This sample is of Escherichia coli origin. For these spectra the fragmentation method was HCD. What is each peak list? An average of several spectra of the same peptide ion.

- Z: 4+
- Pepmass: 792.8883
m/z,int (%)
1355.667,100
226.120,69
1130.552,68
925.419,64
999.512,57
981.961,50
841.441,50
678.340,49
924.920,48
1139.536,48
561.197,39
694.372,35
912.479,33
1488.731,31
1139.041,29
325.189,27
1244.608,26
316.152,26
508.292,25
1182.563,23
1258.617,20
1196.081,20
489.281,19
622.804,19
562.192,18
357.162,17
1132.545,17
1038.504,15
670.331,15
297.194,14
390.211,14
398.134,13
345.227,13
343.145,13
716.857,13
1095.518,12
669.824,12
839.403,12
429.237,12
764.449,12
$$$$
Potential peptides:
#1 IAATMENAQKGEIMPN(+0.98)IPQMSAFWYAVR (fairly high)
Chemical formula: C141H218N36O41S3
Bonds covered: 11 of 27
Protein: Maltose/maltodextrin-binding periplasmic protein (malE, P0AEX9)
Position in protein: 343-370
Order not shown by the fragments: I1-E12, I13-M14, P15-I17, A26-R28
Assigned peaks:
y3 +AVR 345.227
y4 +Y 508.292
y5 +W 694.372
y6 +F 841.441
y7 +A 912.479
y8 +S 999.512
y9 +M 1130.552
y10 +Q 1258.617
y11 +P 1355.667
y11(2+) 678.340
b12 1244.608
b12(2+) 622.804
b14 +IM 1488.731
y11-NH3(2+) 669.824
internal-PQ 226.120
internal-PQM 357.162
y11-NH3(2+)+i 670.331